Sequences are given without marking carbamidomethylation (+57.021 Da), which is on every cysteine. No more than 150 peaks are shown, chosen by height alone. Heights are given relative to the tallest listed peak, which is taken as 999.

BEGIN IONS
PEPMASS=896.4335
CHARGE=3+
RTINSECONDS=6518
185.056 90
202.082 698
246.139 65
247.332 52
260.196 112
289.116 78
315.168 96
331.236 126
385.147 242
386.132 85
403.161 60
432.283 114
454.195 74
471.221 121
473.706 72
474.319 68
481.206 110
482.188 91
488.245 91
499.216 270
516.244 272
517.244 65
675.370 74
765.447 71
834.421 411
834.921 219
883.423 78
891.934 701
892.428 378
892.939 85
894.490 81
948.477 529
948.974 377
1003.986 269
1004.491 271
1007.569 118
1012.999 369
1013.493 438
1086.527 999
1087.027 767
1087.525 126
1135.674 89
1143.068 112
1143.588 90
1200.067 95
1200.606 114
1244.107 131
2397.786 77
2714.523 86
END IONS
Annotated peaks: 185.06 (b2-NH3), 202.08 (b2), 260.20 (y2), 289.12 (b3), 315.17 (int(SNL)), 331.24 (y3), 385.15 (b4-H2O), 386.13 (b4-NH3), 403.16 (b4), 432.28 (y4), 488.25 (a5), 499.22 (b5-NH3), 516.24 (b5), 517.24 (b5 M+1), 765.45 (y7), 834.42 (y14++), 834.92 (y14++ M+1), 883.42 (y15-NH3++), 891.93 (y15++), 892.43 (y15++ M+1), 894.49 (y8), 948.48 (y16++), 948.97 (y16++ M+1), 1003.99 (y17-H2O++), 1004.49 (y17-H2O++ M+1), 1007.57 (y9), 1013.00 (y17++), 1013.49 (y17++ M+1), 1086.53 (y18++), 1087.03 (y18++ M+1), 1087.53 (y18++ M+2), 1135.67 (y10), 1143.07 (y19++)
Leading candidate: SNSNLFEIN[+0.9840]CNEEKLESFVTALK
Assignment confidence: 0.90
Lower-ranked matches: SNSNLFEINCN[+0.9840]EEKLESFVTALK - 0.05
The peaks do not settle the modification site.
Molecular formula: C116H183N29O42S; Calculated mass: 2686.2796 Da; Intensity explained: 86%; Bond coverage: 15 of 22; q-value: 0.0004; Measured neutral mass: 2686.279 Da; Residues the ladder does not order: S1-N2, C10-E13, S17-V19, L22-K23

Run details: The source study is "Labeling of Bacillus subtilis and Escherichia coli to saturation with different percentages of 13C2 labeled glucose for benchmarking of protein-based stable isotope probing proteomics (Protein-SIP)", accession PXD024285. Organisms in this study: Escherichia coli and Bacillus subtilis subsp. subtilis 6051-HGW. Benchmark for protein-based stable isotope probing: Escherichia coli and Bacillus subtilis pure cultures were grown to saturation labeling with glucose in which 0 to 10% was replaced by single-carbon labeled 13C2 glucose (eight levels, triplicate cultures). Proteomes were measured to test algorithms estimating 13C content of peptides. Conditions of this sample: strain: ATCC 6051; material: cells; medium: Bacillus minimal medium with glucose; treatment: glucose-2-13C labeling; dose: 0% 13C2 glucose (natural abundance). The digestion used trypsin. Recorded with HCD fragmentation (instrument: Q Exactive Plus).